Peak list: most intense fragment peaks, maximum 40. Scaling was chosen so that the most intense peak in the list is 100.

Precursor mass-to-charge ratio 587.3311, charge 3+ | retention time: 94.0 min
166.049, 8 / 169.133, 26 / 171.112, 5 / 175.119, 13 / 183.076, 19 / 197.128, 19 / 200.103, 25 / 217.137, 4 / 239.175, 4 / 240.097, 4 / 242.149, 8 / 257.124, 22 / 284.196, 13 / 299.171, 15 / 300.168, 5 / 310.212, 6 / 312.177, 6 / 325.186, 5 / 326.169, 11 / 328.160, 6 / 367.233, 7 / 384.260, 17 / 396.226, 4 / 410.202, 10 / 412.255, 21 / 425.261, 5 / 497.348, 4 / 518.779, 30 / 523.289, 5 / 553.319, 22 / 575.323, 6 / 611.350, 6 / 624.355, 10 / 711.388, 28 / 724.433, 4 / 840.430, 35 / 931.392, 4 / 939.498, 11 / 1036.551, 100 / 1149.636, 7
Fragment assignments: 175.119 y1 +R; 312.177 y2 +H; 425.261 y3 +I; 553.319 y5 +GA; 624.355 y6 +A; 711.388 y7 +S; 840.430 y8 +E; 939.498 y9 +V; 1036.551 y10 +P; 518.779 y10++; 1149.636 y11 +I; 575.323 y11++; 200.103 b2 +AQ; 257.124 b3 +G; 328.160 b4 +A; 611.350 b7 +LGL; 724.433 b8 +I; 183.076 b2-NH3; 240.097 b3-NH3; 300.168 a4; 169.133 internal PV-CO; 171.112 internal LG; 197.128 internal PV; 242.149 internal GAL; 284.196 internal LGL; 299.171 internal GALG; 310.212 internal IPV; 326.169 internal PVE
Match: AQGALGLIPVESAGAIHR, 99%
Precursor error: -1.5 ppm
Intensity explained: 83%
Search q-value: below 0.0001
Protein's organism: Ruegeria pomeroyi
Observed mass: 1758.971 Da
Residues the ladder does not order: A1-Q2, L5-L7, G14-A15

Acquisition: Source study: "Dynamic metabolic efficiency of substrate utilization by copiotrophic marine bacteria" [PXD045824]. Species listed for the study: Alteromonas macleodii and Ruegeria pomeroyi DSS-3. Recorded for this sample: strain: DSS-3; material: cells; medium: acetate. Digested with trypsin. Acquisition instrument: Orbitrap Fusion.